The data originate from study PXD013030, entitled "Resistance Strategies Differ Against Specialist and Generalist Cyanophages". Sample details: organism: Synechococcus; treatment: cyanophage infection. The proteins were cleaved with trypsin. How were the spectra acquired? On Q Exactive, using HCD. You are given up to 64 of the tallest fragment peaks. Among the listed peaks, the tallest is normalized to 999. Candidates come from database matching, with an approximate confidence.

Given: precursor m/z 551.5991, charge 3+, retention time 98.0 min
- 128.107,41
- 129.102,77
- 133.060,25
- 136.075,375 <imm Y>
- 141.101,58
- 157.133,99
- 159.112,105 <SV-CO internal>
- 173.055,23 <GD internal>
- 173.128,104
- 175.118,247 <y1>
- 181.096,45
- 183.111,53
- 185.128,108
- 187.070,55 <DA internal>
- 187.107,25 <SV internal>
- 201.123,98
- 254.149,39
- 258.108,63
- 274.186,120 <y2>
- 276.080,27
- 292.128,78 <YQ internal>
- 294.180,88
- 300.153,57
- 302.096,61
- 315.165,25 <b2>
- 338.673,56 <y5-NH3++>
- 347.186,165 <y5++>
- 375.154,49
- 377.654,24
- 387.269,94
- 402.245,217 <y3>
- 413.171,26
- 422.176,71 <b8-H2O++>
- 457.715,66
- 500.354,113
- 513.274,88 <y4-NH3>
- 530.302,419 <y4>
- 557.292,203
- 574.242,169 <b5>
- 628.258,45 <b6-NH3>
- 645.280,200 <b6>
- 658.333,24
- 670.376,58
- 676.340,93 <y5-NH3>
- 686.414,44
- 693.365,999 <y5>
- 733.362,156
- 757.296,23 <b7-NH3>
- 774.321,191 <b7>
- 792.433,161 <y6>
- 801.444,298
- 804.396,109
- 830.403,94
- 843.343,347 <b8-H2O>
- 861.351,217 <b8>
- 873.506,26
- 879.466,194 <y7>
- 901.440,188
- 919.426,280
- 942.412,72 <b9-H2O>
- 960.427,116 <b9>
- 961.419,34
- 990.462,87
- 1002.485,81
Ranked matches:
#1 KE(cam)SGDAESVYQQVR, uncertain, 40%
#2 K(cam)ESGDAESVYQQVR, outside chance, 15%
#3 (cam)-KESGDAESVYQQVR, outside chance, 15%